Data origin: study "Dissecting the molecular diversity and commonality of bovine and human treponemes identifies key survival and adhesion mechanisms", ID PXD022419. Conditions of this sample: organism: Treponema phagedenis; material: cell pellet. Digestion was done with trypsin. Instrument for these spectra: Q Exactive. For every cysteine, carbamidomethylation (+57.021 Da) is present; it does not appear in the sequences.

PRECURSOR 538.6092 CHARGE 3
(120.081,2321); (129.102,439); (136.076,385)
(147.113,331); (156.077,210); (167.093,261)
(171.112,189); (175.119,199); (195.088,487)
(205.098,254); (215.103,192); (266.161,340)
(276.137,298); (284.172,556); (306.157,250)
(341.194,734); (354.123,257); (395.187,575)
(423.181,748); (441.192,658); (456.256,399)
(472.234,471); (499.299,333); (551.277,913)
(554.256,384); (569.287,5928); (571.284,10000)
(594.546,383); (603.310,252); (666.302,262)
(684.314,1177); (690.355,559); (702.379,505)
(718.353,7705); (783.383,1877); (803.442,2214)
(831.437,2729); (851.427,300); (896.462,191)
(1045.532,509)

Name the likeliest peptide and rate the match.
REGIDFIVDPMGHK (prob. 99%)

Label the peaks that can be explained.
immonium F at 120.08; y1-H2O at 129.10; y1 at 147.11; internal GH-CO at 167.09; internal GI at 171.11; internal GH at 195.09; internal VD at 215.10; y2-H2O at 266.16; y2 at 284.17; y3 at 341.19; internal PMGH at 423.18; b4 at 456.26; y4 at 472.23; b5-NH3 at 554.26; y5 at 569.29; b5 at 571.28; y6-H2O at 666.30; y6 at 684.31; a6 at 690.36; b6 at 718.35; y7 at 783.38; a7 at 803.44; b7 at 831.44; y8 at 896.46; b9 at 1045.53

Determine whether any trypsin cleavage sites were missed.
1 (after R1).

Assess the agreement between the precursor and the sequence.
m/z (calc) = 538.6083; error = +1.6 ppm.

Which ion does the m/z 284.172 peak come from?
The ion y2 gives the peak at m/z 284.172; it corresponds to the last 2 residues (HK), charge 1+.